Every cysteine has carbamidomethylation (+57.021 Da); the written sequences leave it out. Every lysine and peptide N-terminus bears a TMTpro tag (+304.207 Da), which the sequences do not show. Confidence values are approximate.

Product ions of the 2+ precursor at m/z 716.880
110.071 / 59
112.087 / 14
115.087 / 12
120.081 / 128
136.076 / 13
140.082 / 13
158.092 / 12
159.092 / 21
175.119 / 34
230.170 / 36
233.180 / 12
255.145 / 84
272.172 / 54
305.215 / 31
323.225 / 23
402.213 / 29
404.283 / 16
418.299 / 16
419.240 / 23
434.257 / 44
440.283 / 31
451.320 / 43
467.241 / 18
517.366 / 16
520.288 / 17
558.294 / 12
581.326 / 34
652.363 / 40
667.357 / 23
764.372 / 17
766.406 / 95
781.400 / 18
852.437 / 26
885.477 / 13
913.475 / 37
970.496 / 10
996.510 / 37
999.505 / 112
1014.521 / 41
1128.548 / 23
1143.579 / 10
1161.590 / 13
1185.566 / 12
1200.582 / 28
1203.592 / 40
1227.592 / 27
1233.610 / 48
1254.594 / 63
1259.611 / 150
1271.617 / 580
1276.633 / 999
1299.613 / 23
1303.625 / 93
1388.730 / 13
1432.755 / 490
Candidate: EFANFTFPR
Assignment confidence: 0.99
Mods: only the fixed ones
Molecular formula: C62[13C]7H98N14[15N]2O17
Monoisotopic mass: 1431.7471 Da
Matched intensity: 38%
Bonds covered: 8 of 8
Protein's organism: Rattus norvegicus
Order not fixed by the main ion series: none
Assignments:
110.071 / 59 = ?
112.087 / 14 = imm. R-NH3
115.087 / 12 = ?
120.081 / 128 = imm. F
136.076 / 13 = ?
140.082 / 13 = ?
158.092 / 12 = y1-NH3
159.092 / 21 = ?
175.119 / 34 = y1
230.170 / 36 = ?
233.180 / 12 = ?
255.145 / 84 = y2-NH3
272.172 / 54 = y2
305.215 / 31 = tag ion
323.225 / 23 = ?
402.213 / 29 = y3-NH3
404.283 / 16 = ?
418.299 / 16 = ?
419.240 / 23 = y3
434.257 / 44 = b1
440.283 / 31 = ?
451.320 / 43 = ?
467.241 / 18 = ?
517.366 / 16 = ?
520.288 / 17 = y4
558.294 / 12 = ?
581.326 / 34 = b2
652.363 / 40 = b3
667.357 / 23 = y5
764.372 / 17 = y6-NH3
766.406 / 95 = b4
781.400 / 18 = y6
852.437 / 26 = y7
885.477 / 13 = a5
913.475 / 37 = b5
970.496 / 10 = ?
996.510 / 37 = b6-H2O
999.505 / 112 = y8
1014.521 / 41 = b6
1128.548 / 23 = ?
1143.579 / 10 = b7-H2O
1161.590 / 13 = b7
1185.566 / 12 = ?
1200.582 / 28 = ?
1203.592 / 40 = ?
1227.592 / 27 = ?
1233.610 / 48 = ?
1254.594 / 63 = ?
1259.611 / 150 = ?
1271.617 / 580 = ?
1276.633 / 999 = ?
1299.613 / 23 = ?
1303.625 / 93 = ?
1388.730 / 13 = ?
1432.755 / 490 = precursor

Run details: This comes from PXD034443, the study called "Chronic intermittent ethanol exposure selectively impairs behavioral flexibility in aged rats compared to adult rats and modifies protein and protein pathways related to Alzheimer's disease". The material is from Rattus norvegicus. Recorded for this sample: material: hippocampus; time: young adult (8 weeks old at start); tmt mix: ethanol gavage and water gavage rats; fraction: 8. Enzyme used for proteolysis: trypsin. The mass spectrometer used for acquisition was Q Exactive HF.